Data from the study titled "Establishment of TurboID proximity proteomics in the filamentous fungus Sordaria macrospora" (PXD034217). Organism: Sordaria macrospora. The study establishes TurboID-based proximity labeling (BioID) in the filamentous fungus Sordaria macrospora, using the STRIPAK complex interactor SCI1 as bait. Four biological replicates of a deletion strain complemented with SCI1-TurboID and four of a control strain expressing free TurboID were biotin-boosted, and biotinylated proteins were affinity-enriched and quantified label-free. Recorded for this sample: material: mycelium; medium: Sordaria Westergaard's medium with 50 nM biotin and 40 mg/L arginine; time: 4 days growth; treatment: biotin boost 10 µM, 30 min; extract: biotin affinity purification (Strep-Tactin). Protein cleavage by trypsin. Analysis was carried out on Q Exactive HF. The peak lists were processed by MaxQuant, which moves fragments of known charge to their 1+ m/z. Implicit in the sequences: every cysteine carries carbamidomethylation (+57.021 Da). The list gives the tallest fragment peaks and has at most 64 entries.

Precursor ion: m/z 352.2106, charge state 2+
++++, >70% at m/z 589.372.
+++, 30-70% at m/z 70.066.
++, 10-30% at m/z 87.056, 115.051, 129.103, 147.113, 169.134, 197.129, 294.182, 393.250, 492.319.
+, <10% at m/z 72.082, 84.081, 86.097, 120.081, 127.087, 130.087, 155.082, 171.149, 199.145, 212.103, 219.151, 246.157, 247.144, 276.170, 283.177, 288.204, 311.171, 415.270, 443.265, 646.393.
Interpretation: GGPVVFK (confidence 99%)
Formula: C34H54N8O8; Theoretical neutral mass: 702.4065 Da; Error: +0.3 ppm; Bonds covered: 6 of 6; Protein: alcohol dehydrogenase (SMACR_02442, A0A8S8ZTK0); Organism: Sordaria macrospora
Fragment assignments:
mz,ion
70.07,imm(P)
72.08,imm(V)
84.08,imm(K-NH3)
87.06,a2+
115.05,b2+
120.08,imm(F)
127.09,int GP-CO
129.10,y1-H2O+
130.09,y1-NH3+
147.11,y1+
155.08,int GP
169.13,int PV-CO
171.15,int VV-CO
197.13,int PV
199.15,int VV
212.10,b3+
219.15,int VF-CO
247.14,int VF
276.17,y2-H2O+
283.18,a4+
294.18,y2+
311.17,b4+
393.25,y3+
443.27,int PVVF
492.32,y4+
589.37,y5+
646.39,y6+